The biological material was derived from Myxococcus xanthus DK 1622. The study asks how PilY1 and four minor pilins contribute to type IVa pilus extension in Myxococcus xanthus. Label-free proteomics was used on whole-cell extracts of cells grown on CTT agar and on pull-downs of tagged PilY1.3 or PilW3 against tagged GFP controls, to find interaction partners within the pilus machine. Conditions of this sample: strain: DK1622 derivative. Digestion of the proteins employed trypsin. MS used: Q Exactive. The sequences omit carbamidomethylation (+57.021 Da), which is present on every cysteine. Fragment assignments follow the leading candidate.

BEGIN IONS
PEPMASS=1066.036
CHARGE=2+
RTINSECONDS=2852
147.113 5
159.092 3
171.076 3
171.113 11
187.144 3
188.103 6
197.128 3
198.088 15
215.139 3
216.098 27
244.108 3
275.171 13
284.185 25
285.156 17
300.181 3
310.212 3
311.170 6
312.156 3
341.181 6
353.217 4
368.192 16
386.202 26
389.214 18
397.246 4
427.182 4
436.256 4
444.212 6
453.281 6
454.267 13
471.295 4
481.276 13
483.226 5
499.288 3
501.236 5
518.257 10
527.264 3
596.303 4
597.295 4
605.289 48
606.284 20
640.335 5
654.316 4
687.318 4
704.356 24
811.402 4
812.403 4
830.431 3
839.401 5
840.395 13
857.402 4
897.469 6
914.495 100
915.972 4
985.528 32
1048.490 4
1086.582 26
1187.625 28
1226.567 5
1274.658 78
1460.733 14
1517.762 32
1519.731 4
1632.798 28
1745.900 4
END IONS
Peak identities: 147.11 (y1) | 275.17 (y3) | 389.21 (y4) | 518.26 (y5) | 605.29 (y6) | 704.36 (y7) | 914.50 (y9) | 985.53 (y10) | 1086.58 (y11) | 1187.63 (y12) | 1274.66 (y13) | 1460.73 (y14) | 1517.76 (y15) | 1632.80 (y16) | 171.11 (b2) | 285.16 (b3) | 386.20 (b4) | 499.29 (b5) | 501.24 (y5-NH3) | 897.47 (y9-NH3) | 368.19 (b4-H2O) | 481.28 (b5-H2O) | 596.30 (b6-H2O) | 597.30 (b6-NH3) | 654.32 (b7-NH3) | 839.40 (b8-H2O) | 840.40 (b8-NH3) | 471.30 (a5) | 187.14 (int TL-CO) | 188.10 (int NT-CO) | 197.13 (int TL-H2O) | 198.09 (int NT-H2O) | 215.14 (int TL) | 216.10 (int NT) | 244.11 (int GW) | 310.21 (int PIV) | 397.25 (int PIVS) | 444.21 (int NTLD) | 159.09 (imm(W))
Shortlist: {"GLNTLDGWSTTAPIVSENGAK": "99%"}
Modified residues: none; Calculated mass: 2130.0593 Da; Share of listed intensity explained: 81%; Bond coverage: 17 of 20; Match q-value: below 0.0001; Protein match: Lipoprotein (MXAN_7039, Q1CWS1); Protein positions: 327-347; Species: Myxococcus xanthus; Neutral mass: 2130.057 Da